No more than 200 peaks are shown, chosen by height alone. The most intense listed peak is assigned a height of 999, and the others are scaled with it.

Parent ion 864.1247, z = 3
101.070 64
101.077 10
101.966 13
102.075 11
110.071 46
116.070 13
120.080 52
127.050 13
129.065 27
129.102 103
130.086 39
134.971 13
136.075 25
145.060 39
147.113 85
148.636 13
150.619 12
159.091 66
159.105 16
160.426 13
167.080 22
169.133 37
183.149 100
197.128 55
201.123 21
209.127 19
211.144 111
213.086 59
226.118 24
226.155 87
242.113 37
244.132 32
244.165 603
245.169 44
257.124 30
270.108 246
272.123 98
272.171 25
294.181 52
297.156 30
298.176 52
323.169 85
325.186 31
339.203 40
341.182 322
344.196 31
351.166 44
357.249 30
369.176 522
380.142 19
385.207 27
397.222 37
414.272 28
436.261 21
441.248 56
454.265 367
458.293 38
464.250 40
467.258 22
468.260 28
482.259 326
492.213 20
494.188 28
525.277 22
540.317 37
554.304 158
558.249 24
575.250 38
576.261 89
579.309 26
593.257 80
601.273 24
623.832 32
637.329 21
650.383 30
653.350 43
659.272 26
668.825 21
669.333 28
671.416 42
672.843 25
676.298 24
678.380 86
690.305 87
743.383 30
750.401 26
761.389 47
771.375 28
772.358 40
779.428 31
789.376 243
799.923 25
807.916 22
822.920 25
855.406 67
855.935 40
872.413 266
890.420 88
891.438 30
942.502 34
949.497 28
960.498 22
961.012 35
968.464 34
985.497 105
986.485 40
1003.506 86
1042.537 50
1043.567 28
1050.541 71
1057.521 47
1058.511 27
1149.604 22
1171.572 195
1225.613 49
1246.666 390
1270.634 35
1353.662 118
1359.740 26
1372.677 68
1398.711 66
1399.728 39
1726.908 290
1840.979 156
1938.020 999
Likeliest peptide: AGQPLWPPVFVNLETQMKPNAPR
Estimated confidence: 0.90
Error: -0.1 ppm | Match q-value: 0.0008 | Measured neutral mass: 2589.352 Da | Residues whose order the peaks leave open: A1-G2, P4-L5, P8-V9, F10-V11, N12-L13, T15-K18, P19-A21, P22-R23
Labelled peaks: 101.070 = a2; 102.075 = a2 13C; 120.080 = imm F; 129.065 = b2; 159.091 = imm W; 257.124 = b3; 272.171 = y2; 294.181 = int(PPV); 339.203 = int(QPL); 344.196 = int(PVF); 397.222 = int(PLW); 441.248 = int(PPVF); 467.258 = b5; 525.277 = int(QPLW); 540.317 = int(PPVFV); 554.304 = y5; 653.350 = b6; 750.401 = b7; 822.920 = y14++; 960.498 = y17-H2O++; 961.012 = y17-NH3++; 1042.537 = y9; 1171.572 = y10; 1398.711 = y12; 1726.908 = y15-NH3; 1840.979 = y16; 1938.020 = y17

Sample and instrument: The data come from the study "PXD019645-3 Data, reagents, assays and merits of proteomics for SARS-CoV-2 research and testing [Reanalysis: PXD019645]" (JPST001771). Experimental condition: material: cells. Digested with trypsin. Spectra from Orbitrap Fusion Lumos.